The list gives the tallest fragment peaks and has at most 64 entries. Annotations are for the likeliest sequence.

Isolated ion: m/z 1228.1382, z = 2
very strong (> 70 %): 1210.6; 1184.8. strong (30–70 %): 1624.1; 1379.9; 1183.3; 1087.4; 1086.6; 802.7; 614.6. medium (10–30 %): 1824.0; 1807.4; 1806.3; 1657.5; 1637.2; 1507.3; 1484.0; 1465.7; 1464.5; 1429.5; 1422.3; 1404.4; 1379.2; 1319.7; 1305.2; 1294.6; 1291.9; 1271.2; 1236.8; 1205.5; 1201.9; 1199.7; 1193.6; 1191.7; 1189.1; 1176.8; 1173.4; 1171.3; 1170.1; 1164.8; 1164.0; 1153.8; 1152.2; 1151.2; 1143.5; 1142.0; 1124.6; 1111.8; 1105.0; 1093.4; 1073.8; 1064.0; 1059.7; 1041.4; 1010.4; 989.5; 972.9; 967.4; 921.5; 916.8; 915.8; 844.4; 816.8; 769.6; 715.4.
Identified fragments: y6 614.6 | y7 +T 715.4 | y8 +S 802.7 | y9 +L 915.8 | y11 +TF 1164.0 | y12 +Q 1291.9 | y13 +S 1379.2 | y22++ 1184.8 | b10-H2O 1059.7
Ranked matches:
1. SLFTASIDEISQTFLSTPVATAR, probability 90%
Modified residues: none; Elemental formula: C109H175N27O37; Calculated monoisotopic mass: 2454.2642 Da; Mass error: -1.0 ppm; Bond coverage: 8 of 22; Stretches of unproven order: L2-I10, T13-F14, P18-R23

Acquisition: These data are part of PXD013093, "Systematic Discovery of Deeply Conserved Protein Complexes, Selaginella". This one is from Selaginella moellendorffii. Experimental condition: run type: fraction series; material: green tissue; extract: native protein extract, size exclusion chromatography; fraction: SEC fraction 04. Digestion: trypsin. MS used: Orbitrap Fusion Lumos. The fragment scans are low resolution (about ±0.5 m/z).